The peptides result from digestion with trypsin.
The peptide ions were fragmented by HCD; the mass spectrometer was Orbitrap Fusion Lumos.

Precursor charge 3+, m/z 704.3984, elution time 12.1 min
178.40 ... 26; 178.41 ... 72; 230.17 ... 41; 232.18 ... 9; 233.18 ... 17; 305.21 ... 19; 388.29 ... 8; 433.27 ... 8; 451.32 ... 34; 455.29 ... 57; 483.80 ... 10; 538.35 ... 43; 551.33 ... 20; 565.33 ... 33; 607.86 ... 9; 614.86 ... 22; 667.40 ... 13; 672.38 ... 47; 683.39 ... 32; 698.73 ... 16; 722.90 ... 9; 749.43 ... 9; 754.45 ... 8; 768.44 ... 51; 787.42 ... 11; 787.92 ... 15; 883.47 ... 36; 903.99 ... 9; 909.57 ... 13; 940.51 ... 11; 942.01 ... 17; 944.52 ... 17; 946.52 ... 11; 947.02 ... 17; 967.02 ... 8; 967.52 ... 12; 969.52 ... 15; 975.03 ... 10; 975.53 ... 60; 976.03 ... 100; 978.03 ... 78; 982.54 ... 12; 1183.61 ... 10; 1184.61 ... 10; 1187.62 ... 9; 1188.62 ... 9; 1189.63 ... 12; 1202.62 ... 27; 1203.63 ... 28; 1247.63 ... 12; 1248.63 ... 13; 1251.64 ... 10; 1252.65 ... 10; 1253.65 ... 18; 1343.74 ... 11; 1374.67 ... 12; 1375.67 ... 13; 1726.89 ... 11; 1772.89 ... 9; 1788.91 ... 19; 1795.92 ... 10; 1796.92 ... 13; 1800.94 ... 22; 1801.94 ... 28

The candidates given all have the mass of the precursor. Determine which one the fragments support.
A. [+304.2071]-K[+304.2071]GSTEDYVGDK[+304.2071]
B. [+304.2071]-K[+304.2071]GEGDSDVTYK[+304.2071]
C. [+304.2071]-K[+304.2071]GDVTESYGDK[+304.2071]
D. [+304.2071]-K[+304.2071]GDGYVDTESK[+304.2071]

It is D, [+304.2071]-K[+304.2071]GDGYVDTESK[+304.2071].

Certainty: 0.99
Matched peaks:
305.21: whole tag
451.32: y1
455.29: b3^2+
483.80: b4^2+
538.35: y2
565.33: b5^2+
614.86: b6^2+
667.40: y3
672.38: b7^2+
698.73: precursor-17^3+
722.90: b8^2+
768.44: y4
787.42: b9^2+
787.92: b9^2+ iso1
883.47: y5
909.57: b3
982.54: y6
1184.61: y8-18
1202.62: y8
1203.63: y8 iso1
1343.74: b7
1374.67: y10
1375.67: y10 iso1